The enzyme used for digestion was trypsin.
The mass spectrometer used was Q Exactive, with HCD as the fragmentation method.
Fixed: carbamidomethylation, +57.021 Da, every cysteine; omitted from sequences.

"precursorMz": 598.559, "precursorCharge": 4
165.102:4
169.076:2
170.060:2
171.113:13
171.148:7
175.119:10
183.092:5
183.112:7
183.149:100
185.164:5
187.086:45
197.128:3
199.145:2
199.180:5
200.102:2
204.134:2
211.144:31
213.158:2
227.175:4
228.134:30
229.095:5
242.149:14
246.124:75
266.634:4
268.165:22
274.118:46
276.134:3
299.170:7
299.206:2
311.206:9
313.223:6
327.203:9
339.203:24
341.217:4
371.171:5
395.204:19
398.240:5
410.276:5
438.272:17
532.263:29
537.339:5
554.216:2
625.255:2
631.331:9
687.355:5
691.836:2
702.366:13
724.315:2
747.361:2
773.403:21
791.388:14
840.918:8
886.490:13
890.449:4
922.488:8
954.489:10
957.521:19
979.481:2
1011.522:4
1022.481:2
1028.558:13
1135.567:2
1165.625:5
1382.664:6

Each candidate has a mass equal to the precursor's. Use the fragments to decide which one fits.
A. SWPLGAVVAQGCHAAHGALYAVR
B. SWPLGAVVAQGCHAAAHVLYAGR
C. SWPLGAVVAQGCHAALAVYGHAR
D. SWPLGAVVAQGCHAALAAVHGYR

Which one? D, SWPLGAVVAQGCHAALAAVHGYR. b and y ions that find a matching peak: 13 for A, 13 for B, 15 for C and 19 for D.

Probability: 99%
Peak annotations: {"171.11": "int LG", "171.15": "int VV-CO", "175.12": "y1", "183.15": "int PL-CO", "199.15": "int VV", "200.10": "int AQ", "211.14": "int PL", "228.13": "int GAV", "242.15": "int LGA", "246.12": "a2", "266.63": "y4²⁺", "268.17": "int PLG", "274.12": "b2", "299.17": "int VAQ", "327.20": "int GAVV", "339.20": "int PLGA", "341.22": "int LGAV", "371.17": "b3", "395.20": "y3", "398.24": "int VVAQ", "438.27": "int PLGAV", "532.26": "y4", "537.34": "int PLGAVV", "631.33": "y5", "691.84": "y13²⁺", "702.37": "y6", "747.36": "y14-NH3²⁺", "773.40": "y7", "791.39": "y15²⁺", "840.92": "y16²⁺", "886.49": "y8", "890.45": "y17²⁺", "954.49": "y19²⁺", "957.52": "y9", "1011.52": "y10-NH3", "1028.56": "y10", "1165.63": "y11", "1382.66": "y13"}